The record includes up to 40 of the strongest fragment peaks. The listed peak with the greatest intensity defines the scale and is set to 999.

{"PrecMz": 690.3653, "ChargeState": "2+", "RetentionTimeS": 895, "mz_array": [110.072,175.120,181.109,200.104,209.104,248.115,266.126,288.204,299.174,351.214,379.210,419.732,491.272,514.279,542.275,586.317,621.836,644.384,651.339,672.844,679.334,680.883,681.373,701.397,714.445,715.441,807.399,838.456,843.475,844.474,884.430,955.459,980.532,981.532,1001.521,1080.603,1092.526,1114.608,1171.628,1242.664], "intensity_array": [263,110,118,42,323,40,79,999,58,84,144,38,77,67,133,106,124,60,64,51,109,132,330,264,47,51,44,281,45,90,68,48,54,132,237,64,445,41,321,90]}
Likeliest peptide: HAGLYHGAAVDIR, 99%
Molecular formula: C61H94N20O17
Monoisotopic mass: 1378.7106 Da
Matched intensity: 79%
Bonds covered: 9 of 12
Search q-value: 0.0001
Observed mass: 1378.716 Da
What each peak is: y2 (288.204); b11 (1092.526); b2 (209.104); y11 (1171.628); y8 (838.456); y7 (701.397); imm H (110.072); y9 (1001.521); b4 (379.210); b5 (542.275); y12^2+ (621.836); a2 (181.109); y1 (175.120); b6 (679.334); y11^2+ (586.317); y12 (1242.664); a4 (351.214); b3 (266.126); a5 (514.279); a6 (651.339); internal GAAV (299.174); b8 (807.399); internal GAA (200.104); y10 (1114.608); b3-H2O (248.115); y8^2+ (419.732)

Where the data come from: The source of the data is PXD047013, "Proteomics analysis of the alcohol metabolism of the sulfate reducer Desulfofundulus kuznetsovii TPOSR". Derived from Desulfofundulus sp. TPOSR. Sample conditions: strain: TPOSR (DSM 110707); genome: GCF_011393055.1; material: cells; treatment: lactate (20 mM) as electron donor; time: mid-exponential phase. Digestion was done with trypsin. MS instrument: Orbitrap Exploris 480 | fragmentation: HCD.